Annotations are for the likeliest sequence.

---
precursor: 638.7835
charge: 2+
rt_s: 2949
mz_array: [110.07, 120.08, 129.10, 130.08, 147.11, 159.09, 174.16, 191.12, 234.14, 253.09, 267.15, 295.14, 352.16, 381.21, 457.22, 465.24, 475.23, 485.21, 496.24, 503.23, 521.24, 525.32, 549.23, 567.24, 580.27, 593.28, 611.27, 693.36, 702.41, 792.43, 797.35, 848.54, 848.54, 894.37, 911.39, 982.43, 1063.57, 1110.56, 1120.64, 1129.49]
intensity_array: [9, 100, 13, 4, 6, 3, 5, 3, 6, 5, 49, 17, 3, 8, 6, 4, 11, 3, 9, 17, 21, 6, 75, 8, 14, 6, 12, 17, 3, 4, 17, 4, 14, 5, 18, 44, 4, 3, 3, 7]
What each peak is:
147.11	y1 +K
234.14	y2 +S
381.21	y3 +F
496.24	y4 +D
611.27	y5 +D
797.35	y6 +W
911.39	y7 +N
982.43	y8 +A
1129.49	y9 +F
295.14	b2 +FF
894.37	y7-17
267.15	a2
120.08	Imm-F
159.09	Imm-W
Peptide matches:
#1 FFANWDDFSK (secure, 99%)
Modifications: none
Molecular formula: C62H77N13O17
Monoisotopic mass: 1275.5560 Da
Intensity explained: 53%
Bond coverage: 9 of 9
Observed mass: 1275.552 Da
Order not fixed by the main ion series: none

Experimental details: Proteolysis was carried out with trypsin.